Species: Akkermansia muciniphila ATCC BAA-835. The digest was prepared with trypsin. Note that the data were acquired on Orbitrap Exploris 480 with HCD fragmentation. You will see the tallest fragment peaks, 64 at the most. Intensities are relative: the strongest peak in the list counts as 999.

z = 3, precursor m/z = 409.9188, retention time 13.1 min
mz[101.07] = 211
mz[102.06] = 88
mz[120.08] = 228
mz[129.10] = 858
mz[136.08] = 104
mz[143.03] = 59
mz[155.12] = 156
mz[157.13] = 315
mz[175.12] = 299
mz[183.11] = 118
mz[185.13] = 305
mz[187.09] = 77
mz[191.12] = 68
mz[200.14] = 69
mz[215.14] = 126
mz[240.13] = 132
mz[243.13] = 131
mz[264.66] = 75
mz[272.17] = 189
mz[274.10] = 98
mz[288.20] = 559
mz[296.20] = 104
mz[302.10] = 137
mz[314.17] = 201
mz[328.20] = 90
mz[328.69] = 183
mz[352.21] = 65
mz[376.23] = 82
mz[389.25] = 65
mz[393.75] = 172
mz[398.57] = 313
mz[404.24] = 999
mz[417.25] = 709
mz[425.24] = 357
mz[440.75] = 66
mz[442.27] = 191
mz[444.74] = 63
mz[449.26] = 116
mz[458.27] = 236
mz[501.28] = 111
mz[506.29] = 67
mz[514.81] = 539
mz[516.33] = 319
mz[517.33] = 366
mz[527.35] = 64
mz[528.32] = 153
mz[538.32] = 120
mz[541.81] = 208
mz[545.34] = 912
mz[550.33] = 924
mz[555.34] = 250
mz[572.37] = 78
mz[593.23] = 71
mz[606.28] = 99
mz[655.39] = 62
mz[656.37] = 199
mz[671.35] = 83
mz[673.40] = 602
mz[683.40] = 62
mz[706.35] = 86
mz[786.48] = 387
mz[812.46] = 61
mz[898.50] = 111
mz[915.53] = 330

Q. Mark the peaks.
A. 175.12 y1 | 288.20 y2 | 417.25 y3 | 545.34 y4 | 673.40 y5 | 786.48 y6 | 393.75 y6(2+) | 915.53 y7 | 458.27 y7(2+) | 514.81 y8(2+) | 550.33 y9(2+) | 200.14 b2 | 442.27 b4 | 555.34 b5 | 528.32 y4-NH3 | 264.66 y4-NH3(2+) | 655.39 y5-H2O | 656.37 y5-NH3 | 328.20 y5-H2O(2+) | 328.69 y5-NH3(2+) | 898.50 y7-NH3 | 449.26 y7-H2O(2+) | 506.29 y8-NH3(2+) | 541.81 y9-NH3(2+) | 183.11 b2-NH3 | 296.20 b3-NH3 | 425.24 b4-NH3 | 538.32 b5-NH3 | 527.35 a5 | 404.24 p-NH3(3+) | 157.13 int AL-CO | 185.13 int AL | 215.14 int LE-CO | 243.13 int LE | 314.17 int ALE | 101.07 immonium Q | 102.06 immonium E

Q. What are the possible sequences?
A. KALEIQKELR (confidence 0.99)

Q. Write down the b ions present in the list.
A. b2, b4 and b5.

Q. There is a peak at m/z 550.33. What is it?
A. m/z 550.33 represents y9(2+), namely the last 9 residues (ALEIQKELR), charge 2+.

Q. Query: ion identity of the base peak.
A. Peak m/z 404.24 -> p-NH3(3+): the whole peptide after loss of ammonia.

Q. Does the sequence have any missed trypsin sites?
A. The number of missed sites is 2: after K1 and K7.